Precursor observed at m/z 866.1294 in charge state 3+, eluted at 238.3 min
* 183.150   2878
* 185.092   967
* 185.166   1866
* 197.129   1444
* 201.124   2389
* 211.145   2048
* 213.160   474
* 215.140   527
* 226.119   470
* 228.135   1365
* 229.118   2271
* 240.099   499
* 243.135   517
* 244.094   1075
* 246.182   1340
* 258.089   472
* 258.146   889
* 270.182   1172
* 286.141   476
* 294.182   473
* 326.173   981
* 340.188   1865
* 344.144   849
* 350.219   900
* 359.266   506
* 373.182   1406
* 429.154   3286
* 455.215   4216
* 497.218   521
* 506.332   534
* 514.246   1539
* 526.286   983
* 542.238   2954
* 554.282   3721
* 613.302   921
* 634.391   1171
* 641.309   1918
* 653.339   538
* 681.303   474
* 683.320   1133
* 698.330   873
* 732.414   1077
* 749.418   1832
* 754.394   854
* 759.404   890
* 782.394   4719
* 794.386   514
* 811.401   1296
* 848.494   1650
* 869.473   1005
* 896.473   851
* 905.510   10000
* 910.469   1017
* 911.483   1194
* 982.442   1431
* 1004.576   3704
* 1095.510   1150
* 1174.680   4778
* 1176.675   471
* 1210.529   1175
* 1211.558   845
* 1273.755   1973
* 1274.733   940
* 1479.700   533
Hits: {"VEPIEDVPC(cam)GNIVGLVGVDQFLVK": 0.99}
PTMs: carbamidomethylation on C9
Precursor mass error: +1.7 ppm
Cleavages seen: 16 of 23
Source protein: Elongation factor 2 (EEF2, P13639)
Organism: Homo sapiens
Fragment ions:
| m/z | ion |
|---|---|
| 183.150 | PI-CO internal |
| 185.166 | IV-CO internal |
| 197.129 | VP internal |
| 201.124 | a2 |
| 211.145 | PI internal |
| 213.160 | IV internal |
| 215.140 | IE-CO internal |
| 228.135 | NI internal |
| 229.118 | b2 |
| 243.135 | IE internal |
| 244.094 | DQ internal |
| 246.182 | y2 |
| 258.089 | PC(cam) internal |
| 270.182 | IVG internal |
| 326.173 | b3 |
| 340.188 | EPI internal |
| 344.144 | EDV internal |
| 359.266 | y3 |
| 429.154 | PC(cam)GN internal |
| 455.215 | PIED internal |
| 506.332 | y4 |
| 542.238 | PC(cam)GNI internal |
| 554.282 | PIEDV internal |
| 634.391 | y5 |
| 641.309 | PC(cam)GNIV internal |
| 683.320 | b6 |
| 749.418 | y6 |
| 754.394 | a7 |
| 782.394 | b7 |
| 848.494 | y7 |
| 905.510 | y8 |
| 1004.576 | y9 |
| 1174.680 | y11 |
| 1210.529 | b11 |
| 1273.755 | y12 |
| 1479.700 | b14 |

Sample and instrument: Sample origin: Homo sapiens. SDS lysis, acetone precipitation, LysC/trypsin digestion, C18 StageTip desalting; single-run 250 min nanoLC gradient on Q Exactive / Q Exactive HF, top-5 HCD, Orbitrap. Sample conditions: material: cell line; strain: OVCAR3. Fragment ions were generated by HCD.